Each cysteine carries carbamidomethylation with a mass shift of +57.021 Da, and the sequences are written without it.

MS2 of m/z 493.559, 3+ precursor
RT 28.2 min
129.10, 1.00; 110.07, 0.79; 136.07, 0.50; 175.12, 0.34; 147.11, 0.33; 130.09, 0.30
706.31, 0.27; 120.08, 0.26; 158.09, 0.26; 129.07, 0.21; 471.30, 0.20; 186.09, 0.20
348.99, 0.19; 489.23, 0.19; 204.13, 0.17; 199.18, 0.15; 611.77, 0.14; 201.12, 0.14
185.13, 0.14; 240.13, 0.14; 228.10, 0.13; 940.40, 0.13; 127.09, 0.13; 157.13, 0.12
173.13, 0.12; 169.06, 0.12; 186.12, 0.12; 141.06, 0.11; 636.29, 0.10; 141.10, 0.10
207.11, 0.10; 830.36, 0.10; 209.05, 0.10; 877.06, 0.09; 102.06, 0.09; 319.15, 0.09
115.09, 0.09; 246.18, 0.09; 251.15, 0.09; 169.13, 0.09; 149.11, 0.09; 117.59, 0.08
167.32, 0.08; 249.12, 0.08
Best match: AGQSSAFGHVDSMGK - 99%
PTMs: none
Chemical formula: C61H95N19O22S
Calculated monoisotopic mass: 1477.6620 Da
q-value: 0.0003
From protein: PKD/Chitinase domain-containing protein (NITMOv2_3663, A0A0K2GGH1)
Position in protein: 188-202
Protein's organism: Nitrospira moscoviensis
Order not fixed by the main ion series: A1-G2, S4-G8, V10-M13
Assignments:
110.07  immonium H
120.08  immonium F
129.07  b2
129.10  y1-H2O
130.09  y1-NH3
147.11  y1
186.12  y2-H2O
204.13  y2
611.77  y12^2
636.29  y6
706.31  b8

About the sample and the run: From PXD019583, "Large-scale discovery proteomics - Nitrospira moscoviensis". Source species: Nitrospira moscoviensis. The digesting enzyme was trypsin. The spectra were recorded on Q Exactive.